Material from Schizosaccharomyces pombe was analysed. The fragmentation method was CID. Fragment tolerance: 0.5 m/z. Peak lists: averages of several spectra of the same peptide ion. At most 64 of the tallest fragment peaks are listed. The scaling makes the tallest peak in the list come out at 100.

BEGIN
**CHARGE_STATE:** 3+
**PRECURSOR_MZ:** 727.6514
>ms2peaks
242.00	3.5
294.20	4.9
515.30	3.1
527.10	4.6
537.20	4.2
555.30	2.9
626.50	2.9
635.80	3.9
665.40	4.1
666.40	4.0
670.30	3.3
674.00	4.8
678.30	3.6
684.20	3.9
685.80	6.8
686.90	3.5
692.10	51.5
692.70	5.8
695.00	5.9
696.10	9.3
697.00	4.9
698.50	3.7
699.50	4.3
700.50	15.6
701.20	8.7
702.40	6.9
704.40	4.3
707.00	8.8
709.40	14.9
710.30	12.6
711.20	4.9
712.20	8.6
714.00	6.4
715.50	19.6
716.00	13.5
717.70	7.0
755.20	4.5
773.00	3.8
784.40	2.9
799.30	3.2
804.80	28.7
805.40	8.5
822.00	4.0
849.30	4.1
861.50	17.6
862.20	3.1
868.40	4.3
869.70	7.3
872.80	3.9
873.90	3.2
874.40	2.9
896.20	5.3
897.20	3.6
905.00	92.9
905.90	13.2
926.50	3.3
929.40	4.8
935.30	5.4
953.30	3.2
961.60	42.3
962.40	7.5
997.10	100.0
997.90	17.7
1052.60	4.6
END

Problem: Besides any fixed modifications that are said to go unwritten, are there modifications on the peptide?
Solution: Yes: oxidation on M15 and oxidation on M18.

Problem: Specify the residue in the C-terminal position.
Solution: Lysine, written K.

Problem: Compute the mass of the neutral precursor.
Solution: From (m/z − 1.00728) × 3 we get 2179.932 Da.

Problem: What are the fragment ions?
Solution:
ion	m/z
y17++	997.10
y15++	905.00
b13++	692.10
y16++	961.60
y13++	804.80
y14++	861.50
y11++	696.10
y2+	294.20
y5+	684.20
y6+	799.30
b6-H2O+	555.30

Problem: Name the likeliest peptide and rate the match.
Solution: STAISLFAEMTDDDM[+15.9949]KDM[+15.9949]K
Assignment confidence: 0.98

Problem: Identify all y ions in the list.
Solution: y2, y5, y6, y11, y13, y14, y15, y16 and y17.